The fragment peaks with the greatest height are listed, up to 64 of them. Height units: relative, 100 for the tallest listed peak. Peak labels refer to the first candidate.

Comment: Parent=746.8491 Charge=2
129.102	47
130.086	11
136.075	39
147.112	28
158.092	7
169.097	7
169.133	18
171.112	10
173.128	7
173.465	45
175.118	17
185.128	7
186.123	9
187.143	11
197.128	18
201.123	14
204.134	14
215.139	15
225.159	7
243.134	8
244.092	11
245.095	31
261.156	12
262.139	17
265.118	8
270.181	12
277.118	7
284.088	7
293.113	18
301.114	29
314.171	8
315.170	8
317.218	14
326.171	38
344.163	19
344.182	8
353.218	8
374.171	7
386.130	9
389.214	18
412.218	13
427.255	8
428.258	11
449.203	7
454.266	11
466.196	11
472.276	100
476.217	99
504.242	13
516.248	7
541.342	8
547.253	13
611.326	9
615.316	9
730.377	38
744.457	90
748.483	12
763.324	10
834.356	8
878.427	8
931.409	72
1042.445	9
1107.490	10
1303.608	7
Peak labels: y1 (147.11) | y2 (204.13) | y3 (261.16) | y5 (389.21) | y6 (504.24) | y9 (763.32) | y10 (834.36) | y11 (931.41) | b2 (171.11) | b3 (270.18) | b7 (730.38) | y1-H2O (129.10) | y1-NH3 (130.09) | y2-H2O (186.12) | y4-NH3 (315.17) | y12-H2O (1042.45) | int N[Deamidated]GA (244.09) | int N[Deamidated]GAG (301.11) | int GVYE (449.20) | imm Y (136.08)
Proposed peptides:
  IGVYEPASGDN[Deamidated]GAGGK [almost certain, 99%]
Formula: C63H97N17O25 | Monoisotopic mass: 1491.6842 Da | Matched intensity: 33% | Bond coverage: 10 of 15 | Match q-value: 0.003 | Neutral mass: 1491.684 Da | Order taken from the database: I1-G2, Y4-E5, S8-D10, G12-A13

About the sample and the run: Proteins were digested with trypsin. Peptides were fragmented with HCD and the spectra were recorded on Orbitrap Fusion.